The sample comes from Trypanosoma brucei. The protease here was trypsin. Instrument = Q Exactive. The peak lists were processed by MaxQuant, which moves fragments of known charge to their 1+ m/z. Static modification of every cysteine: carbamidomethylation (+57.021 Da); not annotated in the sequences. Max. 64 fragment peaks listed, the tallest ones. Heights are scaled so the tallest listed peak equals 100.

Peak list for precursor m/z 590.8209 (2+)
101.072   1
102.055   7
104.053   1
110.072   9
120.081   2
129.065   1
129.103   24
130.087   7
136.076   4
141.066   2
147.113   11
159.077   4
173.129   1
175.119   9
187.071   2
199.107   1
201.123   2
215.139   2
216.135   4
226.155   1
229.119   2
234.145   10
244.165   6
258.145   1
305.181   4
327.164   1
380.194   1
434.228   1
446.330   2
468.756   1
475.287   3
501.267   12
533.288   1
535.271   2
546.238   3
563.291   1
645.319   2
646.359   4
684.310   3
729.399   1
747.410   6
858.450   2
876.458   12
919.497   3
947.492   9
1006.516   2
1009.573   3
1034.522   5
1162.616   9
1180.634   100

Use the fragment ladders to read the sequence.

From precursor m/z 590.8209 and charge 2+, the neutral mass comes to 1179.627 Da.

From a start of water plus a proton (19.018), the y ions read from the C-terminal end:
y1 147.113: +128.095 = K
y2 234.145: +87.032 = S
y3 305.181: +71.036 = A
y4 434.228: +129.047 = E
y5 535.271: +101.043 = T
Spacing between the final y ion and MH+: 645.36 = an unread stretch

b fragments, read from the N-terminus, starting with one proton (1.007):
b? 533.288: +532.281 = an unread stretch
b? 646.359: +113.071 = L/I
b? 747.410: +101.051 = T
b? 876.458: +129.048 = E
b? 947.492: +71.034 = A
b? 1034.522: +87.030 = S
Last b ion to whole peptide (MH+, less water): 128.10 = K

Together the steps give <gap 532.281>LTEASK, with each open stretch written as its mass. Each L may be isoleucine.

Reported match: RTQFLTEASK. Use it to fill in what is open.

RTQF accounts for the 532.281 gap (calc. 532.276).
The peptide's calculated mass is 1179.625 Da.

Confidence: 99%
Fragment ions:
* 101.072 = immonium Q
* 102.055 = immonium E
* 120.081 = immonium F
* 129.103 = y1-H2O
* 130.087 = y1-NH3
* 147.113 = y1
* 216.135 = y2-H2O
* 234.145 = y2
* 305.181 = y3
* 434.228 = y4
* 533.288 = b4
* 535.271 = y5
* 646.359 = b5
* 729.399 = b6-H2O
* 747.410 = b6
* 858.450 = b7-H2O
* 876.458 = b7
* 919.497 = a8
* 947.492 = b8
* 1006.516 = y9-H2O
* 1034.522 = b9
* 1180.634 = parent